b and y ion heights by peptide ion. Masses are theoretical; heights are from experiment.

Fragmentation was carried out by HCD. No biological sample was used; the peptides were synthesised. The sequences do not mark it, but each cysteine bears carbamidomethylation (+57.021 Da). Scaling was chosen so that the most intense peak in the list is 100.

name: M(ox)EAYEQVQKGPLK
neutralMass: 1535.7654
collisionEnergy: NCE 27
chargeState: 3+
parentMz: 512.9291
147.11(15.0) = y1
260.20(1.0) = y2
271.69(3.0) = y5 2+
277.09(18.0) = b2
335.72(3.0) = y6 2+
348.12(11.0) = b3
357.25(4.0) = y3
385.25(6.0) = y7 2+
414.27(15.0) = y4
449.28(16.0) = y8 2+
511.19(4.0) = b4
513.80(25.0) = y9 2+
542.37(12.0) = y5
590.77(2.0) = b10 2+
595.33(48.0) = y10 2+
630.85(100.0) = y11 2+
639.30(1.0) = b11 2+
640.23(5.0) = b5
670.42(17.0) = y6
695.37(28.0) = y12 2+
768.29(6.0) = b6
769.49(10.0) = y7
867.36(1.0) = b7
897.55(4.0) = y8
1026.59(2.0) = y9
$$$$

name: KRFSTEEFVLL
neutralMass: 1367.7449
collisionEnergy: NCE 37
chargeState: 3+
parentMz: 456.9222
132.10(100.0) = y1
245.19(24.0) = y2
285.20(5.0) = b2
375.20(11.0) = b6 2+
432.27(3.0) = b3
439.72(34.0) = b7 2+
513.26(24.0) = b8 2+
562.79(2.0) = b9 2+
620.35(6.0) = b5
749.41(27.0) = y6
850.46(18.0) = y7
878.44(86.0) = b7
1025.51(50.0) = b8
1124.57(8.0) = b9
$$$$

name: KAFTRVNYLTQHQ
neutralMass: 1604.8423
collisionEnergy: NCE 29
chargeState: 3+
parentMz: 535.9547
147.08(54.5) = y1
200.14(6.8) = b2
284.14(22.7) = y2
490.77(4.5) = b8 2+
513.24(11.4) = y4
547.31(6.8) = b9 2+
597.84(6.8) = b10 2+
626.33(4.5) = y5
630.33(9.1) = y10 2+
661.86(15.9) = b11 2+
703.86(54.5) = y11 2+
730.39(18.2) = b12 2+
739.38(100.0) = y12 2+
$$$$